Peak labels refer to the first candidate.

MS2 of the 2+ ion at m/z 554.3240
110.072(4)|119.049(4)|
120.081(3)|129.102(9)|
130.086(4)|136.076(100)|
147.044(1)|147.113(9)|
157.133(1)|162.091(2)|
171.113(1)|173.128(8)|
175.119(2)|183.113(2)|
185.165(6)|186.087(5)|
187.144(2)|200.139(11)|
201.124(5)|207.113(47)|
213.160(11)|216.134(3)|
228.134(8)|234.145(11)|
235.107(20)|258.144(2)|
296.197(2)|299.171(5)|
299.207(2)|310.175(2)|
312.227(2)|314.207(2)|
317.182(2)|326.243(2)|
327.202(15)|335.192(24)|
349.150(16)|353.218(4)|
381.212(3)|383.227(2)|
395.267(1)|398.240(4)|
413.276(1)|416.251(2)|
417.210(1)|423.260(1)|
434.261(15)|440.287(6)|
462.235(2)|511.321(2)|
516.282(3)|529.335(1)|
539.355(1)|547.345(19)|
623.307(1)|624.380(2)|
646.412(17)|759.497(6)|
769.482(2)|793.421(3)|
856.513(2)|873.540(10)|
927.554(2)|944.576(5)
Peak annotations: [(129.102, "y1-H2O"), (130.086, "y1-NH3"), (136.076, "Imm-Y"), (147.113, "y1"), (173.128, "int(VT-CO)"), (183.113, "int(VT-H2O)"), (185.165, "int(LV-CO)"), (186.087, "int(AN)"), (200.139, "int(NL-CO)"), (201.124, "int(VT)"), (207.113, "a2"), (213.160, "int(LV)"), (216.134, "y2-H2O"), (228.134, "int(NL)"), (234.145, "y2"), (235.107, "b2"), (296.197, "int(IVT-H2O)"), (299.171, "int(ANL)"), (312.227, "int(VIV)"), (314.207, "int(IVT)"), (317.182, "y3-H2O"), (326.243, "int(LVI)"), (327.202, "int(NLV)"), (335.192, "y3"), (349.150, "b3"), (398.240, "int(ANLV)"), (413.276, "int(VIVT)"), (416.251, "y4-H2O"), (434.261, "y4"), (440.287, "int(NLVI)"), (462.235, "b4"), (529.335, "y5-H2O"), (547.345, "y5"), (646.412, "y6"), (759.497, "y7"), (856.513, "y8-NH3"), (873.540, "y8"), (927.554, "y9-NH3"), (944.576, "y9")]
Suggested sequence: YANLVIVTSK 0.99
Chemical formula: C51H86N12O15; Mass error: -0.1 ppm; Matched intensity: 89%; Bond coverage: 9 of 9; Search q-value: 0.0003; Precursor neutral mass: 1106.633 Da

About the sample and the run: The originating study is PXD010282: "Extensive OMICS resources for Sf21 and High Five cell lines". Species in the dataset: Spodoptera frugiperda and Trichoplusia ni. The protease here was trypsin. Processing: isotope clusters collapsed and converted to charge 1; other peaks left as measured.